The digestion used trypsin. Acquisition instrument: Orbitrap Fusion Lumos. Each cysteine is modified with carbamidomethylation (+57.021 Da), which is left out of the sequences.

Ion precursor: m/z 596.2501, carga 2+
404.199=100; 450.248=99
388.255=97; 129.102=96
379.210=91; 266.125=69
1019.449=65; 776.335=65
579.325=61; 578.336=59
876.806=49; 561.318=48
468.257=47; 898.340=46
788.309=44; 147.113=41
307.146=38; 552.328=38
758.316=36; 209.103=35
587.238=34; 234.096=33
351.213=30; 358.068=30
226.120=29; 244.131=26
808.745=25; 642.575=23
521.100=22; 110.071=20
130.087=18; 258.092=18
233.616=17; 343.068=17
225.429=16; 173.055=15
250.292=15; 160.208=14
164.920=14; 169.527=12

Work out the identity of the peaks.
147.113 y1 +K, 307.146 y2 +C, 404.199 y3 +P, 776.335 y6 +ENE, 1019.449 y8 +DK, 173.055 b2 +GD, 788.309 b7, 129.102 y1-18, 130.087 y1-17, 758.316 y6-18, 587.238 precursor-18^2

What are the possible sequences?
GDDKENEPCK [99%]

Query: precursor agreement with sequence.
The expected m/z is 596.2510, making the error -1.4 ppm.

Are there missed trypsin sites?
1, after K4.

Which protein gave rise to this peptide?
Uncharacterized protein (g.15511, A0A1B6GPT9, Cuerna arida), residues 117 to 126.

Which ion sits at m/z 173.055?
m/z: 173.055 | Ion: b2 | Description: the first 2 residues (GD), charge 1+